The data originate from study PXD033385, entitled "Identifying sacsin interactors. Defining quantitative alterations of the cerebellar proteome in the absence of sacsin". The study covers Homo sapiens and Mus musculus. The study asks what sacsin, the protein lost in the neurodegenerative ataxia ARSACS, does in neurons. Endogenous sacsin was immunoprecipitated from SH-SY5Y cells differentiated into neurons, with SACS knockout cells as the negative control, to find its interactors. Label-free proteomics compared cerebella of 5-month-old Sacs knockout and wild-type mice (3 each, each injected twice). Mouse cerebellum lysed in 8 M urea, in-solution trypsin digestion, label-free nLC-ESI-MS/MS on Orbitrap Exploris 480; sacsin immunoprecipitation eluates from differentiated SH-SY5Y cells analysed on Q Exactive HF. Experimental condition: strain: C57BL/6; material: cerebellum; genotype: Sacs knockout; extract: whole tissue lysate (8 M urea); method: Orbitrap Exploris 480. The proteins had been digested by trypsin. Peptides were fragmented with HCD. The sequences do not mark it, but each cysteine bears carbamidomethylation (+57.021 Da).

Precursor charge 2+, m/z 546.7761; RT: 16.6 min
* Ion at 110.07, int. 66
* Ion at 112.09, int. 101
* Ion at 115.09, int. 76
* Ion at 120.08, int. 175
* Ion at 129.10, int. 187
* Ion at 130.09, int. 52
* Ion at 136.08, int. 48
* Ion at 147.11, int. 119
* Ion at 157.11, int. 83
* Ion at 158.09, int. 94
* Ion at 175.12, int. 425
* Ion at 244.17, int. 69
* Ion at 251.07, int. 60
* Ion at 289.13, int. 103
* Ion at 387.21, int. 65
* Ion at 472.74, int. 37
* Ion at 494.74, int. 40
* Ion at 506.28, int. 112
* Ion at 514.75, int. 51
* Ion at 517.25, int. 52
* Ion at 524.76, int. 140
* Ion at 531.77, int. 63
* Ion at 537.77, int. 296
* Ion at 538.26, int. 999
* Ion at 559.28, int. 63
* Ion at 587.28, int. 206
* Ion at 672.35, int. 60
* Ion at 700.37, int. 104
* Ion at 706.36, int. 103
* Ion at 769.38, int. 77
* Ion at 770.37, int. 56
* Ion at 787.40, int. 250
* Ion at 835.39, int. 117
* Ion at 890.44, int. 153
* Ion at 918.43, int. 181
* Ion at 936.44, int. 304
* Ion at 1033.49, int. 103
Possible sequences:
- RTEAELSMR (99%)
Mods: none
Calculated mass: 1091.5393 Da
Precursor mass error: -1.6 ppm
Explained intensity: 74%
Backbone bonds with an ion: 7 of 8
Neutral mass: 1091.538 Da
Residues the ladder does not order: A4-E5
Matched peaks:
175.12,y_1
506.28,y_4
706.36,y_6
835.39,y_7
936.44,y_8
387.21,b_3
587.28,b_5
700.37,b_6
787.40,b_7
918.43,b_8
157.11,y_1-H2O
158.09,y_1-NH3
289.13,y_2-NH3
769.38,b_7-H2O
770.37,b_7-NH3
559.28,a_5
890.44,a_8
537.77,precursor-H2O^2
538.26,precursor-NH3^2
112.09,imm(R-NH3)